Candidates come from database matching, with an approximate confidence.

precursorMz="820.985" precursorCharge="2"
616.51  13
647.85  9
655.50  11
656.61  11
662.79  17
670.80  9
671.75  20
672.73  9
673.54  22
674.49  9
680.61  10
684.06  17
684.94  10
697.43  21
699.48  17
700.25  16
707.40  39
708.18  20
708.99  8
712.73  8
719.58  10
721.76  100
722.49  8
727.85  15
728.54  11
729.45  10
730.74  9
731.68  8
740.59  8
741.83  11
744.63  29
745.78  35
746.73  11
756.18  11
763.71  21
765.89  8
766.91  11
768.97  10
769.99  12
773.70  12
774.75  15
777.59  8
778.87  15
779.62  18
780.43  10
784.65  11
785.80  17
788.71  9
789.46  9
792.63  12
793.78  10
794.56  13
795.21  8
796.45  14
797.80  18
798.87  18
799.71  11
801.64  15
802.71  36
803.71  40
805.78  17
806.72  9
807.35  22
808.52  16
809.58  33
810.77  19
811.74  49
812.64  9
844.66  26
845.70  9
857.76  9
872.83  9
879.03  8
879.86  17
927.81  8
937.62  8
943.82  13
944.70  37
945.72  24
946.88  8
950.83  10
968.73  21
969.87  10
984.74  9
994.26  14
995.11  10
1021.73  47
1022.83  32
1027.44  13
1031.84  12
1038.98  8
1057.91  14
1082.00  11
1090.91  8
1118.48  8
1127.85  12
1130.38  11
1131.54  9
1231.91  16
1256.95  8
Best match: AVTIAQLSIADAQVLK - near certain
Modifications: none
Molecular formula: C73H129N19O23
Intensity explained: 15%
Observed mass: 1639.955 Da
Marked peaks: 673.54 = y6, 744.63 = y7, 944.70 = y9, 1256.95 = y12, 784.65 = b8, 968.73 = b10, 655.50 = y6-H2O, 680.61 = b7-NH3, 811.74 = precursor-H2O(2+), 674.49 = y6 isotope, 945.72 = y9 isotope, 969.87 = b10 isotope

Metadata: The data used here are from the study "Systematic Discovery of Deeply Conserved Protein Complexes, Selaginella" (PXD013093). The sample under study is from Selaginella moellendorffii. The sample: run type: fraction series; material: green tissue; extract: native protein extract, size exclusion chromatography; fraction: SEC fraction 05. The proteins underwent trypsin digestion. For these measurements the instrument was Orbitrap Fusion Lumos. Fragment masses are of low resolution, good to about 0.5 m/z.